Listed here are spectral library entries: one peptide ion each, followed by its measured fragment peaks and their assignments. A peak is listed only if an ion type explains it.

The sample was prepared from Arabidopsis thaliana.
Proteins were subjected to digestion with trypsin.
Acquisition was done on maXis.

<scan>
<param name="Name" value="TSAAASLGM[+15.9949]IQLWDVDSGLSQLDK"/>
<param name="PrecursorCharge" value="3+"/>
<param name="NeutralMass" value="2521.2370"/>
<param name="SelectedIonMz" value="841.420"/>
<Mz>242.113 260.124 262.141 302.113 331.161 357.177 374.202 375.223 384.187 402.198 415.196 471.219 489.233 503.280 516.212 543.252 584.304 590.314 602.317 659.333 681.830 703.395 738.368 760.420 788.362 802.401 806.370 847.452 919.456 962.478 1017.507 1029.502 1047.514 1061.029 1061.547 1160.593 1176.573 1362.652 1461.712 1475.729</Mz>
<i>12 8 21 15 19 6 10 15 11 24 13 11 18 15 7 7 16 44 8 10 22 20 7 47 6 9 22 42 28 100 9 7 30 6 44 47 69 47 13 8</i>
<assignment>"b3-H2O" "b3" "y2" "internal-WD" "b4" "internal-QLD" "a5" "y3" "b5-H2O" "b5" "internal-LWD" "b6-H2O" "b6" "y4" "internal-WDVD" "internal-QLWD" "b7-H2O" "y5" "b7" "b8" "y12++" "y6" "y13++" "y7" "b9-H2O" "y14++" "b9" "y8" "b10" "y9" "y18++" "b11-H2O" "b11" "y19++" "y10" "b12" "y11" "y12" "b14" "y13"</assignment>
</scan>
Confidence in the match: 99%

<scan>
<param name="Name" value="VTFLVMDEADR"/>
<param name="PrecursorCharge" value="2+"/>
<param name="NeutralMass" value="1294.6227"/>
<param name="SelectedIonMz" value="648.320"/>
<Mz>330.180 348.190 362.205 409.178 461.271 490.221 605.251 736.294 835.357 948.447 1095.519</Mz>
<i>43 18 9 10 19 16 25 52 100 40 30</i>
<assignment>"b3-H2O" "b3" "internal-TFL" "y7-H2O++" "b4" "y4" "y5" "y6" "y7" "y8" "y9"</assignment>
</scan>
Confidence in the match: 99%